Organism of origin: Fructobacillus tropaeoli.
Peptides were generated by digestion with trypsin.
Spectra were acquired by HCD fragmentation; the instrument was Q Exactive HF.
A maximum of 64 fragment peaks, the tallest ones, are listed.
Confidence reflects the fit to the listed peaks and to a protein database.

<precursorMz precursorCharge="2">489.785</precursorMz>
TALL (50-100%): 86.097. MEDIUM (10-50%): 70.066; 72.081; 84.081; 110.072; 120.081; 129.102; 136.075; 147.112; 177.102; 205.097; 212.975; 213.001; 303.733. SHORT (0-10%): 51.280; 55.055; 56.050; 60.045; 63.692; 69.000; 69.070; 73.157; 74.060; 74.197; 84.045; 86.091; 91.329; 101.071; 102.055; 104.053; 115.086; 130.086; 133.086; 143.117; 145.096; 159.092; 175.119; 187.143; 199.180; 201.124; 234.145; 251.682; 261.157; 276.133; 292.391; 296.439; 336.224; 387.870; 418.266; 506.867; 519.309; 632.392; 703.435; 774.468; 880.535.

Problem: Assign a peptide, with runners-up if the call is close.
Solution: GFAALTALSK
Reliability: very strong

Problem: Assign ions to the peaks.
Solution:
imm(S)	60.045
imm(T)	74.060
imm(K-NH3)	84.081
imm(L/I)	86.097
imm(F)	120.081
y1-H2O	129.102
y1-NH3	130.086
y1	147.112
a2	177.102
internal LS	201.124
b2	205.097
y2	234.145
b3	276.133
y4	418.266
y5	519.309
y6	632.392
y7	703.435
y8	774.468

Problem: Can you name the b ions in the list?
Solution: b2 and b3.

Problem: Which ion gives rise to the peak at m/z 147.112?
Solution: That's y1 at m/z 147.112, in other words the last residue (K), charge 1+.